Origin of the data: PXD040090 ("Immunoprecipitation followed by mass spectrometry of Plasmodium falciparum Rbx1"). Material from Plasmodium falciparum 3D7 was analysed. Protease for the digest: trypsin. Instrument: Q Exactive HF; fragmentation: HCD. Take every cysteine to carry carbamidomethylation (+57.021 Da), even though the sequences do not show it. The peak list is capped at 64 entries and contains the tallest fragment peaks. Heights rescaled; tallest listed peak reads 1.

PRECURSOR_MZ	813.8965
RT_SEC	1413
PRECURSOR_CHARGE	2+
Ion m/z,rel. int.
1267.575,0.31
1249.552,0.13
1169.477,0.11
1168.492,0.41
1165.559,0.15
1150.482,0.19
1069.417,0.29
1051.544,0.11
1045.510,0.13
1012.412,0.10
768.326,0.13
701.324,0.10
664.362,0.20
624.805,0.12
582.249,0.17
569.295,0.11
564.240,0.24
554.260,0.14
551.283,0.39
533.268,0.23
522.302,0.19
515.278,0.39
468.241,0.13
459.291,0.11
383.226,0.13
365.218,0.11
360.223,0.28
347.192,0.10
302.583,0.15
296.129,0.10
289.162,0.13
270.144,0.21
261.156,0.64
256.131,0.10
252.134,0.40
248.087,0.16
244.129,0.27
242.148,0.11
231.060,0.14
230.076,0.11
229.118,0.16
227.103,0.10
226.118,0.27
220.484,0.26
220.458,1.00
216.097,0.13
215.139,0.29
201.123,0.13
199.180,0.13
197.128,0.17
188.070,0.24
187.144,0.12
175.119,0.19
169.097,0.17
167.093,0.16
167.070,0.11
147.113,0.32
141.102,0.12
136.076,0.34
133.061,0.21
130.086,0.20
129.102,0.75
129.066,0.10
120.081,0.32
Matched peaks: y1 +K at 147.113; y2 +N at 261.156; y3 +V at 360.223; y4 +V at 459.291; b5 at 582.249; b6 +W at 768.326; b8 +DE at 1012.412; b9 +G at 1069.417; b10 +V at 1168.492; b11 +V at 1267.575; y1-18 at 129.102; y1-17 at 130.086; y2-17 at 244.129; y10-17 at 1165.559; b5-18 at 564.240; b10-18 at 1150.482; b11-18 at 1249.552; a2 at 215.139; a5 at 554.260
Peptide: EIDSHWDEGVVVNK (near certain, 99%)
Calculated mass: 1625.7686 Da | Precursor mass error: +6.1 ppm | Matched intensity: 37% | Bonds covered: 8 of 13 | Organism: Plasmodium falciparum | Measured neutral mass: 1625.778 Da